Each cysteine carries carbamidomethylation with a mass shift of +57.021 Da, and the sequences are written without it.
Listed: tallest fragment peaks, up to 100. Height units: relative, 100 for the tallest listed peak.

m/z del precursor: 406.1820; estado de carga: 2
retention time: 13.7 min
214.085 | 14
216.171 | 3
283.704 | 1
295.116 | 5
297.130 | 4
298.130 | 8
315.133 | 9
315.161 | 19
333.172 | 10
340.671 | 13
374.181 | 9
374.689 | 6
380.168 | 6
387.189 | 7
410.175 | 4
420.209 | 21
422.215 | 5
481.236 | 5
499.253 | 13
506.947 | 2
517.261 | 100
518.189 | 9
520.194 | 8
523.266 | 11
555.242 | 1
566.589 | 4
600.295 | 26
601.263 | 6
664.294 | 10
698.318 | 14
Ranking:
1. FM[Oxidation]PSEGK, 95%
Elemental formula: C35H54N8O12S
Calculated mass: 810.3582 Da
Precursor error: -10.8 ppm
Intensity explained: 59%
Cleavages seen: 4 of 6
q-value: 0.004
Termini: one end was not made by the enzyme
Residues the ladder does not order: E5-K7
Labelled peaks:
y5	517.261
y6-CH4SO	600.295
y4	420.209
y3-H2O	315.161
y5-H2O	499.253
y6	664.294
y3	333.172
b6-CH4SO	601.263
b2	295.116

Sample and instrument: Organism(s): Mus musculus. Conditions of this sample: health: AL amyloidosis; material: heart; extract: purified amyloid fibrils. The sample was digested using trypsin. Note that the instrument was timsTOF Pro 2.